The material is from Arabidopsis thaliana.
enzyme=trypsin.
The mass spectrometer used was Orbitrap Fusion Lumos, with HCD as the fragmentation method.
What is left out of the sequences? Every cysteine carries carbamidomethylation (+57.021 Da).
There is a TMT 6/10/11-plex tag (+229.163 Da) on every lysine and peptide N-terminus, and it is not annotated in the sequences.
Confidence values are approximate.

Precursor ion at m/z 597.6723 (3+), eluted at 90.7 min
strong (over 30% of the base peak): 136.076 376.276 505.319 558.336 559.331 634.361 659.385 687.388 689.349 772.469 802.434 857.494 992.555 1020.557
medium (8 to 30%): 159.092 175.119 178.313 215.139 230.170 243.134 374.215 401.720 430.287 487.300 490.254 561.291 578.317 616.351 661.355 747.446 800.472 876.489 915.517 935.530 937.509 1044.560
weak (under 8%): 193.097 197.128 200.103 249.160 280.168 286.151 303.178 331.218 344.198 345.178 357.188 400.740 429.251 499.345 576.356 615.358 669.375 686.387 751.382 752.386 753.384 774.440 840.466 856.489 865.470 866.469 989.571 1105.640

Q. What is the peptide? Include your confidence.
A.
1) MEAQILELEEK | 99%

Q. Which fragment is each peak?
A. intact tag at 230.170; y1 at 376.276; b2 at 490.254; y2 at 505.319; b3 at 561.291; y3-H2O at 616.351; y3 at 634.361; a4 at 661.355; b4 at 689.349; y4 at 747.446; a5 at 774.440; b5 at 802.434; y5 at 876.489; b6 at 915.517; y6 at 989.571; b7 at 1044.560
Apparently also in the isolation window: TVEQLGYITALAQR/3 at m/z 598.01, with y1 at 175.119; y2 at 303.178; y3 at 374.215; b2 at 430.287; y4 at 487.300; y5 at 558.336; b3 at 559.331; y6 at 659.385; b4 at 687.388; y7 at 772.469; b5 at 800.472; b6 at 857.494; y8 at 935.530; y9 at 992.555; b7 at 1020.557; y10 at 1105.640